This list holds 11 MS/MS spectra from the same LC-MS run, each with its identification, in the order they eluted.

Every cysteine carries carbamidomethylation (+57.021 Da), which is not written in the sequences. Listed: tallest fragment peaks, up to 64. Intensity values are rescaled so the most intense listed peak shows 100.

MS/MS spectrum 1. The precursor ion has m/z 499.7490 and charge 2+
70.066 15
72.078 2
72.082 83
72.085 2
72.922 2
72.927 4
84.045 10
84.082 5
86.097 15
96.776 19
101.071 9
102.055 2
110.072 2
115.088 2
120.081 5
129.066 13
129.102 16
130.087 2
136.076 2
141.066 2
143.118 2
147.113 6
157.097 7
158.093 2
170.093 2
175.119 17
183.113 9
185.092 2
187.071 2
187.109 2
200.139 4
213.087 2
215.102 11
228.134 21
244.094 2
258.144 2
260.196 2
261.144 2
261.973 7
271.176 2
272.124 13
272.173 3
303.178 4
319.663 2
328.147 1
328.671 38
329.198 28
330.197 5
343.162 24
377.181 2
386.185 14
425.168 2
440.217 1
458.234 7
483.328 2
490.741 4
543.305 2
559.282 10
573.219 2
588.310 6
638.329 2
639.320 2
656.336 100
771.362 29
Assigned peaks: 175.12: y1, 458.23: y4, 559.28: y5, 656.34: y6, 328.67: y6^2, 771.36: y7, 386.19: y7^2, 129.07: b2, 228.13: b3, 343.16: b4, 440.22: b5, 158.09: y1-17, 638.33: y6-18, 319.66: y6-18^2, 377.18: y7-18^2, 101.07: a2, 200.14: a3, 490.74: parent-18^2, 129.10: int. GV-28, 157.10: int. GV, 185.09: int. DP-28, 187.11: int. VD-28, 213.09: int. DP, 215.10: int. VD, 272.12: int. GVD, 70.07: P immonium, 72.08: V immonium, 84.05: E-18 immonium, 102.06: E immonium
Possible identities:
1. AGVDPTEPGR [high]
Elemental formula: C41H67N13O16 | Matched intensity: 75% | Backbone bonds with an ion: 6 of 9

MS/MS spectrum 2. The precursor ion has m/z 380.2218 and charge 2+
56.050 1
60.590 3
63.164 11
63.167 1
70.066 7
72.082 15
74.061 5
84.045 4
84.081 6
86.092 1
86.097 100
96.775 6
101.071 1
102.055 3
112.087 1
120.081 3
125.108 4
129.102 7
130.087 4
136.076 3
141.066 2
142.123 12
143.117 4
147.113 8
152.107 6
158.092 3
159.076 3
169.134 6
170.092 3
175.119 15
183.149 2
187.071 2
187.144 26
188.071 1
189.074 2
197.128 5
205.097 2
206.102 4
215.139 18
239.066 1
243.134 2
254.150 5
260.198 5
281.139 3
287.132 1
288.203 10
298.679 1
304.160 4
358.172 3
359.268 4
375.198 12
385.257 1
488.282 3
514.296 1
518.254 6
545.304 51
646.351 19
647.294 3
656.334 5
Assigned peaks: 175.12: y1, 304.16: y2, 375.20: y3, 488.28: y4, 545.30: y5, 646.35: y6, 215.14: b2, 158.09: y1-17, 287.13: y2-17, 358.17: y3-17, 197.13: b2-18, 254.15: b3-18, 187.14: a2, 141.07: int. TG-18, 159.08: int. TG, 74.06: T immonium, 84.05: E-18 immonium, 86.10: L/I immonium, 102.06: E immonium, 112.09: R-17 immonium
Possible identities:
1. LTGLAER [high]
Elemental formula: C32H58N10O11 | Matched intensity: 63% | Backbone bonds with an ion: 6 of 6

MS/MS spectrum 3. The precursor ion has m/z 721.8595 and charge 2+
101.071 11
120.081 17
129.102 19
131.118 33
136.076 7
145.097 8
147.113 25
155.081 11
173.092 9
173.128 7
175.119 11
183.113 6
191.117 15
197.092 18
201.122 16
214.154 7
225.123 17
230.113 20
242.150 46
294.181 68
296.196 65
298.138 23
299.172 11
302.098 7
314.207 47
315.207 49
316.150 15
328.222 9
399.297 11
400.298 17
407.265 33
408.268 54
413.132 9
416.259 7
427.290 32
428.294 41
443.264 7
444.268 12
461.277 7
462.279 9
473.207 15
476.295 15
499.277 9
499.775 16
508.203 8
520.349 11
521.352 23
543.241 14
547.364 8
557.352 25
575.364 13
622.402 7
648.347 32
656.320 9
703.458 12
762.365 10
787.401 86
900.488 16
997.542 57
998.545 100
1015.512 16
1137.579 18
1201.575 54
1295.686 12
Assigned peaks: 147.11: y1, 787.40: y7, 900.49: y8, 1015.51: y9, 1201.58: y11, 242.15: b2, 299.17: b3, 543.24: b5, 656.32: b6, 129.10: y1-18, 201.12: y2-17, 1137.58: y11-64, 225.12: b2-17, 214.15: a2, 302.10: int. GED, 473.21: int. PLM[Oxidation]D, 101.07: Q immonium
Possible identities:
1. LQGEDIPLM[Oxidation]DPAK [fairly high]
Elemental formula: C62H103N15O22S | Matched intensity: 27% | Backbone bonds with an ion: 6 of 12

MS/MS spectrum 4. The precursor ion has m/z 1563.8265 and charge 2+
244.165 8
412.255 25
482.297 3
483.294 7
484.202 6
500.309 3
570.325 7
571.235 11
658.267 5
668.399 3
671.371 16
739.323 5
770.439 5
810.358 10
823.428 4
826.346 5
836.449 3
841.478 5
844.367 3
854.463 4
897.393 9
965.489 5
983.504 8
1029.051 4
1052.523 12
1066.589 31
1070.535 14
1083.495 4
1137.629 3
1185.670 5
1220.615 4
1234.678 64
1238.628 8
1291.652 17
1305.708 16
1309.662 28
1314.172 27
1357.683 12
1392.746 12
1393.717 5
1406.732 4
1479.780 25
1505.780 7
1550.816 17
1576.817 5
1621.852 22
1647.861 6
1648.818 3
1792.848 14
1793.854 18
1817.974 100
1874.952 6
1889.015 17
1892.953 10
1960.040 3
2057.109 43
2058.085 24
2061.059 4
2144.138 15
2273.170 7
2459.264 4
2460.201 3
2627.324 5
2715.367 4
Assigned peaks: 244.17: y2, 412.26: y4, 483.29: y5, 570.33: y6, 671.37: y7, 770.44: y8, 841.48: y9, 1066.59: y11, 1137.63: y12, 1234.68: y13, 1305.71: y14, 1392.75: y15, 1479.78: y16, 1550.82: y17, 1621.85: y18, 1817.97: y20, 1889.02: y21, 1960.04: y22, 2057.11: y23, 1029.05: y23^2, 2144.14: y24, 2273.17: y25, 2459.26: y27, 2627.32: y29, 1314.17: y29^2, 1357.68: y30^2, 500.31: b5, 668.40: b7, 854.46: b9, 983.50: b10, 1070.54: b11, 1238.63: b13, 1309.66: b14, 1406.73: b15, 1505.78: b16, 1576.82: b17, 1647.86: b18, 1892.95: b21, 2061.06: b23, 2715.37: b30, 482.30: b5-18, 836.45: b9-18, 965.49: b10-18, 1052.52: b11-18, 1220.62: b13-18, 1291.65: b14-18, 1874.95: b21-18, 484.20: int. PAGEE, 571.24: int. PAGEES
Possible identities:
1. ILSVSPAGEESPAAPVAASSAPAPQAVTSAPAPK [high]
Elemental formula: C137H224N36O47 | Matched intensity: 85% | Backbone bonds with an ion: 25 of 33

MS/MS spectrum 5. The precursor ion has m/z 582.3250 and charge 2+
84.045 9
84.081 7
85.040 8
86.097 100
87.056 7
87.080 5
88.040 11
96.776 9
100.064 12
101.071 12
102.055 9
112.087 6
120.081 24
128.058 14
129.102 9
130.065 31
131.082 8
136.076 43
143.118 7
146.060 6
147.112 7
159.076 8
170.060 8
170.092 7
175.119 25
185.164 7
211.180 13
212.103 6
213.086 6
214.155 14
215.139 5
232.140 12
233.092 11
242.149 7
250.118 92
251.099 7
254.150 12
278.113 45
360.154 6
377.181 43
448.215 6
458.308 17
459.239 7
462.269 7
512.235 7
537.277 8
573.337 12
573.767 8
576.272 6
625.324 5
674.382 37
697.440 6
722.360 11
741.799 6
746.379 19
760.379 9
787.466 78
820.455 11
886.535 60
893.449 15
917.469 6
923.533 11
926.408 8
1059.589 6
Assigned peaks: 175.12: y1, 458.31: y4, 573.34: y5, 674.38: y6, 787.47: y7, 886.54: y8, 278.11: b2, 377.18: b3, 360.15: b3-17, 87.06: a1, 250.12: a2, 215.14: int. IT, 86.10: L/I immonium, 88.04: D immonium, 112.09: R-17 immonium, 136.08: Y immonium
Possible identities:
1. NYVITDVIAR [high]
Elemental formula: C52H86N14O16 | Matched intensity: 56% | Backbone bonds with an ion: 6 of 9

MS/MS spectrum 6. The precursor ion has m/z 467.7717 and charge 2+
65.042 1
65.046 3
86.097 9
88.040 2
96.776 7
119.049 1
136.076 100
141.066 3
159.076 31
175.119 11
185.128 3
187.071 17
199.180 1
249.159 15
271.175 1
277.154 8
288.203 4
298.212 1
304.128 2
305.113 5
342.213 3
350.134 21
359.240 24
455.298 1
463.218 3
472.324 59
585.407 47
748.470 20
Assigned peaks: 175.12: y1, 288.20: y2, 359.24: y3, 472.32: y4, 585.41: y5, 748.47: y6, 187.07: b2, 350.13: b3, 463.22: b4, 271.18: y2-17, 342.21: y3-17, 455.30: y4-17, 88.04: a1, 159.08: a2, 185.13: int. IA, 249.16: int. YL-28, 277.15: int. YL, 298.21: int. LIA, 86.10: L/I immonium, 136.08: Y immonium
Possible identities:
1. DAYLIALR [high]
Elemental formula: C43H71N11O12 | Matched intensity: 94% | Backbone bonds with an ion: 6 of 7

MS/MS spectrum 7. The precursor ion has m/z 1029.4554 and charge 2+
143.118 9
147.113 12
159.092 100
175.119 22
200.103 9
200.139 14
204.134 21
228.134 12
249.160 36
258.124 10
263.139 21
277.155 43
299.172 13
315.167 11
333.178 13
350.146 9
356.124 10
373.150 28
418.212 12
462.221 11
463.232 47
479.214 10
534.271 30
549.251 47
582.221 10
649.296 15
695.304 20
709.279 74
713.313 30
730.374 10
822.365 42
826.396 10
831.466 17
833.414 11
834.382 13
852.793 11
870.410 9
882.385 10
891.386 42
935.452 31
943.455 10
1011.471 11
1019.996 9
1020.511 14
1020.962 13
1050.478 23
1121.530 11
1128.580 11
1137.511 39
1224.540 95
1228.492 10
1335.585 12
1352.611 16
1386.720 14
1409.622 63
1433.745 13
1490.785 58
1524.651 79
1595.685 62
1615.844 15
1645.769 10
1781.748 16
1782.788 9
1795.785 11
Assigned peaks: 147.11: y1, 204.13: y2, 333.18: y3, 462.22: y4, 549.25: y5, 709.28: y6, 822.37: y7, 935.45: y8, 1050.48: y9, 1137.51: y10, 1224.54: y11, 1352.61: y12, 1409.62: y13, 1524.65: y14, 1595.69: y15, 891.39: y16^2, 277.16: b2, 463.23: b3, 534.27: b4, 649.30: b5, 834.38: b7, 315.17: y3-18, 1335.59: y12-17, 882.39: y16-18^2, 249.16: a2, 258.12: int. WA, 373.15: int. WAD, 159.09: W immonium
Possible identities:
1. LYWADGQSSDLLCSEEGK [high]
Elemental formula: C88H132N22O33S | Matched intensity: 67% | Backbone bonds with an ion: 16 of 17

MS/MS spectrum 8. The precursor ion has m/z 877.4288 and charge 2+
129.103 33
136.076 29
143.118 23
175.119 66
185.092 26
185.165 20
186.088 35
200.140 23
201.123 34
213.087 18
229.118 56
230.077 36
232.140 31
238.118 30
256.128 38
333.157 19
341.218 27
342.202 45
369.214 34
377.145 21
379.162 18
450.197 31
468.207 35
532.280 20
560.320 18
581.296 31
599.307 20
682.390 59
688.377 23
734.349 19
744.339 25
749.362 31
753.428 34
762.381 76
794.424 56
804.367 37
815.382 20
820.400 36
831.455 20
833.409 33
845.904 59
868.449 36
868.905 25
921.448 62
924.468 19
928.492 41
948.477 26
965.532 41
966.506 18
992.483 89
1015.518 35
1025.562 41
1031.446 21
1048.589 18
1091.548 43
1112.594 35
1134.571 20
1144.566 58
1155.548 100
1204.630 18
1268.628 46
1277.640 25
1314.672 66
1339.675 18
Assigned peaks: 175.12: y1, 232.14: y2, 749.36: y6, 820.40: y7, 921.45: y8, 992.48: y9, 1155.55: y10, 1268.63: y11, 1339.68: y12, 599.31: b6, 833.41: b8, 928.49: y9-64, 1091.55: y10-64, 1204.63: y11-64, 213.09: b2-18, 468.21: b5-18, 581.30: b6-18, 868.91: parent-17^2, 238.12: int. PSA-18, 256.13: int. PSA, 369.21: int. PSAL, 532.28: int. PSALY, 136.08: Y immonium
Possible identities:
1. ETPSALYATAM[Oxidation]QELGR [high]
Elemental formula: C74H120N20O27S | Matched intensity: 40% | Backbone bonds with an ion: 9 of 15

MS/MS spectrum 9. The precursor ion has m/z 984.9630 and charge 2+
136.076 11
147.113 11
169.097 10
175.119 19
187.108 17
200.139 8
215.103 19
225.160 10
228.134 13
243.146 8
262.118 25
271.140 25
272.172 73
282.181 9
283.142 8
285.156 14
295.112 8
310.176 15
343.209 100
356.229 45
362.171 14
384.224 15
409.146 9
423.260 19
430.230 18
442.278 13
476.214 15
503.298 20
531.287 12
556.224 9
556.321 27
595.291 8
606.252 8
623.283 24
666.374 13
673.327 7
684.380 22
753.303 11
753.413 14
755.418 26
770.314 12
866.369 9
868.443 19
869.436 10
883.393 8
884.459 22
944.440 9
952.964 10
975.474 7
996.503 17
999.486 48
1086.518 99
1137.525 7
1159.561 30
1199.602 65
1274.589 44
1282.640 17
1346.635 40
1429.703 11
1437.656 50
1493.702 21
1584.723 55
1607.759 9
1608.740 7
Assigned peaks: 175.12: y1, 272.17: y2, 343.21: y3, 442.28: y4, 556.32: y5, 684.38: y6, 755.42: y7, 884.46: y8, 999.49: y9, 1086.52: y10, 1199.60: y11, 1346.64: y12, 1493.70: y13, 1607.76: y14, 215.10: b2, 362.17: b3, 476.21: b4, 623.28: b5, 770.31: b6, 1282.64: y12-64, 1429.70: y13-64, 606.25: b5-17, 866.37: b7-17, 187.11: a2, 595.29: a5, 952.96: parent-64^2, 169.10: int. AP, 262.12: int. FN, 285.16: int. NVA, 295.11: int. FM[Oxidation], 556.22: int. FNFM[Oxidation]
Possible identities:
1. DVFNFM[Oxidation]LSDEAQNVAPR [high]
Elemental formula: C85H129N23O29S | Matched intensity: 59% | Backbone bonds with an ion: 15 of 16

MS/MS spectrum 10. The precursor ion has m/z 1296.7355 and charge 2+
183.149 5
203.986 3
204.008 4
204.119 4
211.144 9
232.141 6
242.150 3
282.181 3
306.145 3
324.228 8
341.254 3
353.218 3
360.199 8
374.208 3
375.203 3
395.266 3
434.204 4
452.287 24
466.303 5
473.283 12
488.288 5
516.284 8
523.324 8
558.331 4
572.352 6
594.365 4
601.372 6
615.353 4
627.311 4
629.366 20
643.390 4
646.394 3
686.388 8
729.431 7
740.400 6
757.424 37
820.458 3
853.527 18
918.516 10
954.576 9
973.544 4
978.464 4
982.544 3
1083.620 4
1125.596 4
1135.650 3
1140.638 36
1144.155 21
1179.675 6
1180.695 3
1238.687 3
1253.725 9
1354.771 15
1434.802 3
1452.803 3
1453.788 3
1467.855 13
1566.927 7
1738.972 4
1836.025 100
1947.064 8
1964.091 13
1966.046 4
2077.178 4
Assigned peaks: 232.14: y2, 360.20: y3, 473.28: y4, 572.35: y5, 643.39: y6, 853.53: y8, 954.58: y9, 1083.62: y10, 1140.64: y11, 1253.73: y12, 1354.77: y13, 1467.86: y14, 1566.93: y15, 1738.97: y17, 1836.03: y18, 918.52: y18^2, 1964.09: y19, 982.54: y19^2, 2077.18: y20, 1144.16: y22^2, 1179.68: y23^2, 306.15: b3, 516.28: b5, 629.37: b6, 757.42: b7, 1125.60: b11, 1238.69: b12, 1452.80: b14, 1947.06: y19-17, 973.54: y19-18^2, 1135.65: y22-17^2, 740.40: b7-17, 1434.80: b14-18, 488.29: a5, 601.37: a6, 729.43: a7, 183.15: int. PL-28, 211.14: int. PL, 242.15: int. LQ, 282.18: int. APL, 324.23: int. PLL, 353.22: int. AAPL, 395.27: int. APLL, 452.29: int. PLLQ
Possible identities:
1. YAAPLLQPGDVLTIGETPLAVIQGR [fairly high]
Elemental formula: C118H194N30O35 | Matched intensity: 86% | Backbone bonds with an ion: 19 of 24

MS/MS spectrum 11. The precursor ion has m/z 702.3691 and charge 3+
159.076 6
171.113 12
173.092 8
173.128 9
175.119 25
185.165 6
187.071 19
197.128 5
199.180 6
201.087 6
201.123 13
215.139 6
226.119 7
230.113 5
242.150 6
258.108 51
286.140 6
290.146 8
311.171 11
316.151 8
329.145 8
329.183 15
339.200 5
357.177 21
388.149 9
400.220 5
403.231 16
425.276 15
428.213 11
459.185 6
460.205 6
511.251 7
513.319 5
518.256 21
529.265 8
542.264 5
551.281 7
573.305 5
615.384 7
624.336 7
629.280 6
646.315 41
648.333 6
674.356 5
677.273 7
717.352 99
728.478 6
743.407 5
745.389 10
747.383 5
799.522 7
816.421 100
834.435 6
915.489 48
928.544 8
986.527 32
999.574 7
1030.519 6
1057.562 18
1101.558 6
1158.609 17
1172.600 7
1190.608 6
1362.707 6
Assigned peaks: 175.12: y1, 290.15: y2, 403.23: y3, 518.26: y4, 646.32: y5, 717.35: y6, 816.42: y7, 915.49: y8, 986.53: y9, 1057.56: y10, 1158.61: y11, 1362.71: y13, 187.07: b2, 258.11: b3, 357.18: b4, 428.21: b5, 529.27: b6, 1190.61: b13, 511.25: b6-18, 624.34: b7-18, 1030.52: b11-18, 1101.56: b12-18, 1172.60: b13-18, 159.08: a2, 230.11: a3, 329.18: a4, 400.22: a5, 171.11: int. AV, 173.09: int. AT, 197.13: int. TL-18, 215.14: int. TL, 242.15: int. AVA, 286.14: int. DAV
Possible identities:
1. ADAVATLTGFTAAVVAQDLDR [high]
Elemental formula: C91H149N25O32 | Matched intensity: 75% | Backbone bonds with an ion: 17 of 20

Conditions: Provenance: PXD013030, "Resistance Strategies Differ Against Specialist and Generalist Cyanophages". Sample conditions: organism: Synechococcus; treatment: cyanophage infection. Enzymatic digestion was performed using trypsin. Acquisition: HCD on Q Exactive.